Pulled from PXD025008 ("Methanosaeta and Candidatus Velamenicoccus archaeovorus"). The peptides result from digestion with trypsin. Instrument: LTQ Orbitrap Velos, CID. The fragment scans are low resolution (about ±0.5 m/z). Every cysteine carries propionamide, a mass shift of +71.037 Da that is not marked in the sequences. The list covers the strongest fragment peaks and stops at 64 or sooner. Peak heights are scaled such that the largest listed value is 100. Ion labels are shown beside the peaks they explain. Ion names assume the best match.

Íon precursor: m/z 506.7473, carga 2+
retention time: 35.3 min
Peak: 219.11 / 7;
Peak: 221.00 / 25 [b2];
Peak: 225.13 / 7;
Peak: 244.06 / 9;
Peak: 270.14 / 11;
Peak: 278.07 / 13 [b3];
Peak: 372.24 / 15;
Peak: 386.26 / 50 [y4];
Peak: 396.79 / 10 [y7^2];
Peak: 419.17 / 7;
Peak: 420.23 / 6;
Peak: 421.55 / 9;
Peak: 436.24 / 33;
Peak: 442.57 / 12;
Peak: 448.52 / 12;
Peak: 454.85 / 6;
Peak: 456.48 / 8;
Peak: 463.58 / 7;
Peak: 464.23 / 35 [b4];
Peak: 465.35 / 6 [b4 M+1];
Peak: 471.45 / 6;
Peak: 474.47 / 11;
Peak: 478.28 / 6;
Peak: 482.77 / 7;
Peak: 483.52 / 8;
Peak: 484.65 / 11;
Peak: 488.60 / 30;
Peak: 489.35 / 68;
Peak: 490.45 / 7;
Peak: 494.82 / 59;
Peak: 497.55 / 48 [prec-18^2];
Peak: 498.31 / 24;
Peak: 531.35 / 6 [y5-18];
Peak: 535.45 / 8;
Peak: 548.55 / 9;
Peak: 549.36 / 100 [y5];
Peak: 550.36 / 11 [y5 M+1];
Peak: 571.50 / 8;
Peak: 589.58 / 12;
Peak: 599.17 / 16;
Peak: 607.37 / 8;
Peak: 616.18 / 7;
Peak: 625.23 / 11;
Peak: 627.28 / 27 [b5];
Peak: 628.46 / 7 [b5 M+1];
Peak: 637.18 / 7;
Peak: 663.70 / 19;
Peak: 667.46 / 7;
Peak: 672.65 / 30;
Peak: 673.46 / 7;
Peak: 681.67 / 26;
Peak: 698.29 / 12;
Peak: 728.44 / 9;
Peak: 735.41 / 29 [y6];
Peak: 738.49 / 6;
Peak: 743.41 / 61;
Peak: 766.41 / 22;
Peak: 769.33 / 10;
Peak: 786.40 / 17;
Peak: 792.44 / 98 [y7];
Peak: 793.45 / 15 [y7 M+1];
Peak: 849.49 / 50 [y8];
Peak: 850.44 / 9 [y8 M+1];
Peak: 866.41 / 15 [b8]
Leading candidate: YGGWYPAAK (confidence 99%)
Modified residues: none
Monoisotopic mass: 1011.4814 Da
Mass error: -1.4 ppm
Intensity explained: 44%
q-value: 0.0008
Observed mass: 1011.480 Da
Stretches of unproven order: P6-A8